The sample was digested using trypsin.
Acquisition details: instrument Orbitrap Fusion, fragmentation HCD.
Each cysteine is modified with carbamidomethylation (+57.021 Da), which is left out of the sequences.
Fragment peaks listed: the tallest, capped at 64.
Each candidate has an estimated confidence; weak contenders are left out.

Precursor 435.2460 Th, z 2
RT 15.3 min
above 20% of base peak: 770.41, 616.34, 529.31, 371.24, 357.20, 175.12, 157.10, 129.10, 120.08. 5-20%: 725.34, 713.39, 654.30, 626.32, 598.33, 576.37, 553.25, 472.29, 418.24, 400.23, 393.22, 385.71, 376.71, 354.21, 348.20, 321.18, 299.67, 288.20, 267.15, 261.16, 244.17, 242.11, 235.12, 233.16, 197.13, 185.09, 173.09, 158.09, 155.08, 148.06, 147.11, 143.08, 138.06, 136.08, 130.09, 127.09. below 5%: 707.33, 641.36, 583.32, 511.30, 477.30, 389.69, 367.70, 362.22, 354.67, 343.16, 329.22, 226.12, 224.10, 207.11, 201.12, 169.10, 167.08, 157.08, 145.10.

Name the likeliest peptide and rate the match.
VGPSGTPVR [0.99]

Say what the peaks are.
127.09: GP-CO internal, 129.10: a2, 155.08: GP internal, 157.10: b2, 158.09: y1-NH3, 167.08: PS-H2O internal, 175.12: y1, 185.09: PS internal, 197.13: PV internal, 224.10: GPS-H2O internal, 242.11: GPS internal, 299.67: y6-H2O 2+, 343.16: PSGT internal, 348.20: y7-H2O 2+, 354.21: y3-NH3, 357.20: y7 2+, 371.24: y3, 376.71: y8-H2O 2+, 385.71: y8 2+, 472.29: y4, 511.30: y5-H2O, 529.31: y5, 598.33: y6-H2O, 616.34: y6, 713.39: y7, 770.41: y8

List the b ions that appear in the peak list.
b2.